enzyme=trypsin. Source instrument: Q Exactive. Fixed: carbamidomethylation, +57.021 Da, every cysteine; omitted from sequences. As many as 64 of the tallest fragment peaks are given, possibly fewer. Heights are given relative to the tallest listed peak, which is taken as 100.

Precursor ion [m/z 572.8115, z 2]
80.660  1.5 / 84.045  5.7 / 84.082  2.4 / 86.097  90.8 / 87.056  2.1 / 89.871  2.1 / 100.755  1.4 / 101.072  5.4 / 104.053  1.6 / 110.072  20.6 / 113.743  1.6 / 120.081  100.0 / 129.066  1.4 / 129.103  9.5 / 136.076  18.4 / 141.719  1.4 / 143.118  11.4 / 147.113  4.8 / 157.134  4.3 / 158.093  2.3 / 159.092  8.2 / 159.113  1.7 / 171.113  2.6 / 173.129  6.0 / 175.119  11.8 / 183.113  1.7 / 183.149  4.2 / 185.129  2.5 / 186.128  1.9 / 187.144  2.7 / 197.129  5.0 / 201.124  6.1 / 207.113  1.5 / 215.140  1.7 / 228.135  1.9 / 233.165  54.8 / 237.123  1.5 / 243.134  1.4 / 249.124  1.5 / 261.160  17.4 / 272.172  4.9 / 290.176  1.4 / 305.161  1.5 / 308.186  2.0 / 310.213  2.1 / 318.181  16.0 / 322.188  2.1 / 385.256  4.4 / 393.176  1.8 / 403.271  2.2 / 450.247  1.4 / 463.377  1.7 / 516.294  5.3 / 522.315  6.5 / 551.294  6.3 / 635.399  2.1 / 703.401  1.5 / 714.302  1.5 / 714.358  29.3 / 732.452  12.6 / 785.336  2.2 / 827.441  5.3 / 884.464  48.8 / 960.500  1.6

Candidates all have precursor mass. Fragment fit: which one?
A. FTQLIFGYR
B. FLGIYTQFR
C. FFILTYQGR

B fits best. Counting the matched b and y ions gives 2 for A, 9 for B and 1 for C.

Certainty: very high
Fragment assignments: immonium Q-NH3 = 84.05 | immonium L/I = 86.10 | immonium Q = 101.07 | immonium F = 120.08 | immonium Y = 136.08 | int(LG-CO) = 143.12 | y1-NH3 = 158.09 | int(LG) = 171.11 | y1 = 175.12 | a2 = 233.17 | b2 = 261.16 | y2-NH3 = 305.16 | b3 = 318.18 | y2 = 322.19 | int(YTQ) = 393.18 | y3 = 450.25 | y4 = 551.29 | y5 = 714.36 | y6 = 827.44 | y7 = 884.46